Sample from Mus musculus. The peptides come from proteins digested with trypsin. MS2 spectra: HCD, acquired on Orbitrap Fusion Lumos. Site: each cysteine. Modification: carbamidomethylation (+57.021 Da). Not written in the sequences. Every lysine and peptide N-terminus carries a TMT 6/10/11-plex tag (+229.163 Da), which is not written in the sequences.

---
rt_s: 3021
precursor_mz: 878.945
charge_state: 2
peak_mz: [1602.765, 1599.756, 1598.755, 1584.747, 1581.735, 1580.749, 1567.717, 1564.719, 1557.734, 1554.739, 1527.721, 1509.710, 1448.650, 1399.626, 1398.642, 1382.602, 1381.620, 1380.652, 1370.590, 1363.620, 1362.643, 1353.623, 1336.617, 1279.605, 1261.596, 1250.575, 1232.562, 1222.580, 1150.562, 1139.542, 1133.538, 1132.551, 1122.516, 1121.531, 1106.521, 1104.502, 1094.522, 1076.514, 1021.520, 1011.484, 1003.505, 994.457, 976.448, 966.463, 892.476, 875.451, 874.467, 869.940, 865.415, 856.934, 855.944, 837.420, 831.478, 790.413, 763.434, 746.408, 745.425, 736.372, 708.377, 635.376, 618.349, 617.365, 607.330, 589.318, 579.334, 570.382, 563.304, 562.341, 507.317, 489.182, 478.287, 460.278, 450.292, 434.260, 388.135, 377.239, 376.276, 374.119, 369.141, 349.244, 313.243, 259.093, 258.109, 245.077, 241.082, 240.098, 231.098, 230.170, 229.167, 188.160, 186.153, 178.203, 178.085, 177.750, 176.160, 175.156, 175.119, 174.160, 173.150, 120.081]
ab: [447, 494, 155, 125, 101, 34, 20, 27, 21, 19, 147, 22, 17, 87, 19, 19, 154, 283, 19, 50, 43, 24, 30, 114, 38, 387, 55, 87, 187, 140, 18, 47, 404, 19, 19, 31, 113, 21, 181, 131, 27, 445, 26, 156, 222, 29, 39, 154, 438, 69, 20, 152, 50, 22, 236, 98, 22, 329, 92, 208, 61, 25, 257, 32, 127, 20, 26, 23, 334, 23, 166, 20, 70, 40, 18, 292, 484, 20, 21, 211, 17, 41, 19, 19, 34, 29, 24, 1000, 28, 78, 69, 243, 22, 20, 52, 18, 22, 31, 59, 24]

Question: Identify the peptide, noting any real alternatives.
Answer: FTEEEEQQMK
Probability correct: 99%

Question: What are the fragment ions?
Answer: 376.276 -> y1, 507.317 -> y2, 635.376 -> y3, 763.434 -> y4, 892.476 -> y5, 1021.520 -> y6, 1150.562 -> y7, 1279.605 -> y8, 1380.652 -> y9, 377.239 -> b1, 478.287 -> b2, 607.330 -> b3, 736.372 -> b4, 865.415 -> b5, 994.457 -> b6, 1122.516 -> b7, 1250.575 -> b8, 1381.620 -> b9, 617.365 -> y3-H2O, 618.349 -> y3-NH3, 745.425 -> y4-H2O, 746.408 -> y4-NH3, 874.467 -> y5-H2O, 875.451 -> y5-NH3, 1003.505 -> y6-H2O, 1132.551 -> y7-H2O, 1133.538 -> y7-NH3, 1261.596 -> y8-H2O, 1362.643 -> y9-H2O, 460.278 -> b2-H2O, 589.318 -> b3-H2O, 976.448 -> b6-H2O, 1104.502 -> b7-H2O, 1232.562 -> b8-H2O, 349.244 -> a1, 450.292 -> a2, 579.334 -> a3, 708.377 -> a4, 837.420 -> a5, 966.463 -> a6, 1094.522 -> a7, 1222.580 -> a8, 1353.623 -> a9, 869.940 -> parent-H2O²⁺, 231.098 -> TE internal, 240.098 -> EQ-H2O internal, 241.082 -> EE-H2O internal, 258.109 -> EQ internal, 259.093 -> EE internal, 388.135 -> EEE internal, 489.182 -> TEEE internal, 120.081 -> immonium F, 230.170 -> cleaved tag

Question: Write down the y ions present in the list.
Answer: y1, y2, y3, y4, y5, y6, y7, y8 and y9.

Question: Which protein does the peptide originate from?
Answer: Proline dehydrogenase 1, mitochondrial (Prodh, Q9WU79), residues 347 to 356.